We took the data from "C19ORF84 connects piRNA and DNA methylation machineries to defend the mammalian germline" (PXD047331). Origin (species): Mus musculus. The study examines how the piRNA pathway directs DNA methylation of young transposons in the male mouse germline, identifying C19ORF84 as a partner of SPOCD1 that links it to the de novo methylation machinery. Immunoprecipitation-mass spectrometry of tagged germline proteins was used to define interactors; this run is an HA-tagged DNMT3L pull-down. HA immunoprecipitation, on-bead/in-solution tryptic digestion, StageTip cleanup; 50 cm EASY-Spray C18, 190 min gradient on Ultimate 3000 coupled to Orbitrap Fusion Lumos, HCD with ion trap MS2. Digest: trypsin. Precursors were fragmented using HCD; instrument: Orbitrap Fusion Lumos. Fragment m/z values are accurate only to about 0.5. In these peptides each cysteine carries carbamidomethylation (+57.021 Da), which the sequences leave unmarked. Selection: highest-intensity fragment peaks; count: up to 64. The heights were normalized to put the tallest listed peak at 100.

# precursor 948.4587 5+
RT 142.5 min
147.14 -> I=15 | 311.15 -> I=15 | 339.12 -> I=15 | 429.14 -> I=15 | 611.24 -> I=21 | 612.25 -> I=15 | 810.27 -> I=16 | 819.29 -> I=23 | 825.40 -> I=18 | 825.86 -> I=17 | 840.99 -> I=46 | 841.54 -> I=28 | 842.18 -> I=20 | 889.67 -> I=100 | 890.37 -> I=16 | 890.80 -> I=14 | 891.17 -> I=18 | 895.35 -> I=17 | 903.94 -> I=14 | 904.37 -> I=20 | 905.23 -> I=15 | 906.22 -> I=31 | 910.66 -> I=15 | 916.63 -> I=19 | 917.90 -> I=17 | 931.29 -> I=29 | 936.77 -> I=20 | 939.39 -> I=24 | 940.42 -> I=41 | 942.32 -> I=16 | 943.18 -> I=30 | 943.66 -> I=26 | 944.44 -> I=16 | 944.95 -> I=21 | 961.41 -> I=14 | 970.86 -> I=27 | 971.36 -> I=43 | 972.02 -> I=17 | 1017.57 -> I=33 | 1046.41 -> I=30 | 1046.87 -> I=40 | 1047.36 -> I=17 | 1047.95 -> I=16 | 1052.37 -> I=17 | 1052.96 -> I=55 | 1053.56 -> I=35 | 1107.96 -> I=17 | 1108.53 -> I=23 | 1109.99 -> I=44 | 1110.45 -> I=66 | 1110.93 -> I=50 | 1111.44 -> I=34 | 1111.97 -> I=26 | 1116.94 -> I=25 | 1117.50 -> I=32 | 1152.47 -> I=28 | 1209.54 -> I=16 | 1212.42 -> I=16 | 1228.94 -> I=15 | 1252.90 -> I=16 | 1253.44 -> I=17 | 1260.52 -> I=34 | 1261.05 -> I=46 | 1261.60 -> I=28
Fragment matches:
| m/z | ion |
|---|---|
| 147.14 | y1 +K |
| 841.54 | y14++ |
| 906.22 | y15++ +E |
| 1212.42 | y21++ |
| 1261.05 | y22++ +P |
| 840.99 | y22+++ |
| 939.39 | b8 |
| 825.40 | b14++ |
| 889.67 | b15++ +Q |
| 971.36 | b16++ +Y |
| 1052.96 | b17++ +Y |
| 1110.45 | b18++ +D |
| 944.95 | precursor-H2O^5 |
Matches:
* RIEVEQALAHPYLEQYYDPSDEPIAEAPFKFDM[+15.9949]ELDDLPK | highly likely
Modifications: oxidation on M33 | Molecular formula: C215H317N49O70S | Precursor mass error: +2.1 ppm | Explained intensity: 31% | Cleavages seen: 10 of 39 | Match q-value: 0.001 | Taxon: Mus musculus | Residues the ladder does not order: R1-L8, A9-E14, S20-A25, A27-P39